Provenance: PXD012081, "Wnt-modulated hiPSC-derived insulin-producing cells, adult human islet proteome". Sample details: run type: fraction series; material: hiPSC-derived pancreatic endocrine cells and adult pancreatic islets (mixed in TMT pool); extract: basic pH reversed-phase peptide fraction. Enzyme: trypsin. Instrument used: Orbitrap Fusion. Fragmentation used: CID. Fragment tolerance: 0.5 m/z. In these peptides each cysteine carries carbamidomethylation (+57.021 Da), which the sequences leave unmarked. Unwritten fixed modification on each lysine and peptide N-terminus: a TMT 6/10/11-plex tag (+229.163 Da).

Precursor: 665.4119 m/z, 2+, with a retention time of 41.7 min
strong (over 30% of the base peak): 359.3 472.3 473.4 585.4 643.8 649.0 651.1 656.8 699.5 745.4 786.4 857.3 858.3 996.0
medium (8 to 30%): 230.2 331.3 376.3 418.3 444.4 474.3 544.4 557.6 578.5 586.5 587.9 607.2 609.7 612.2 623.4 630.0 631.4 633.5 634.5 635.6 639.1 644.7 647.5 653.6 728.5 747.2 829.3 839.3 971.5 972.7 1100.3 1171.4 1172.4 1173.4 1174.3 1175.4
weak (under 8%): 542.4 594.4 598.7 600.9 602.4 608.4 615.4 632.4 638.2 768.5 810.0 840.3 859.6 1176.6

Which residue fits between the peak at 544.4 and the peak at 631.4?
The residue matching the gap of 87.0 is serine (S), residue mass 87.0.

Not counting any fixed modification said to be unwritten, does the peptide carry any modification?
No, none to report.

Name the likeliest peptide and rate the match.
EILNSAPK [0.99]

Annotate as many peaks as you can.
a1 331.3
b1 359.3
y1 376.3
a2 444.4
b2 472.3
y2 473.4
y2 isotope 474.3
y3 544.4
b3 585.4
b3 isotope 586.5
y4 631.4
y4 isotope 632.4
precursor-H2O++ 656.8
b4 699.5
y5 745.4
b5-H2O 768.5
b5 786.4
y6 858.3

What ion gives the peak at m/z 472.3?
Identity of m/z 472.3: b2 - the first 2 residues (EI), charge 1+.

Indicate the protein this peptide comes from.
Zinc finger protein 462 (ZNF462, Q96JM2), residues 979 to 986.